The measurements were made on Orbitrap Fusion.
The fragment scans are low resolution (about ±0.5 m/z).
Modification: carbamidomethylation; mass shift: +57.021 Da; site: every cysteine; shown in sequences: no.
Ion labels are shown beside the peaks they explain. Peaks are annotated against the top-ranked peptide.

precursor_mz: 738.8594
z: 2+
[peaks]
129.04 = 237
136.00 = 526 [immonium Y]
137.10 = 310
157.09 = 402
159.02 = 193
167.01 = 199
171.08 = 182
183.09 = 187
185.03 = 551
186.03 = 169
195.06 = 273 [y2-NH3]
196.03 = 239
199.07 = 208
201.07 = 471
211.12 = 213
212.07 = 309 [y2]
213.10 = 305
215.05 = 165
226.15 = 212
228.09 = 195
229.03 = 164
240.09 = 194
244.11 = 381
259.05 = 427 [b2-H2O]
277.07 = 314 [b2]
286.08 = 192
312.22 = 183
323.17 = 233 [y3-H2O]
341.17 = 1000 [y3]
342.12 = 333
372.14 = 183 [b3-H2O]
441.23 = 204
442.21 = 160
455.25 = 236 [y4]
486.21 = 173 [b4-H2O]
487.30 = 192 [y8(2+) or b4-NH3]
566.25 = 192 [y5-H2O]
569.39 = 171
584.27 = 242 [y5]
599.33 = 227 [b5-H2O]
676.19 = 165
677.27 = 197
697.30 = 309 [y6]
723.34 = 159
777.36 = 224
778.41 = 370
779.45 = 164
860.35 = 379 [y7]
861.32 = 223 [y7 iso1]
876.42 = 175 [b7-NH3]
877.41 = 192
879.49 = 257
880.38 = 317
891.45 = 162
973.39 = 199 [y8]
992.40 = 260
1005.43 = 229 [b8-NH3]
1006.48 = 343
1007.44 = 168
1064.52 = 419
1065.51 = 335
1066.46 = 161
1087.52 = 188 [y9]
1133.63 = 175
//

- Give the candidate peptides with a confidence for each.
  EM(ox)LNLYIENEGK(+8)
Probability correct: 0.99

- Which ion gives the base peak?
  You are looking at y3 at m/z 341.17, which corresponds to the last 3 residues (EGK), charge 1+.

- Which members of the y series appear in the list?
  y2, y3, y4, y5, y6, y7, y8 and y9.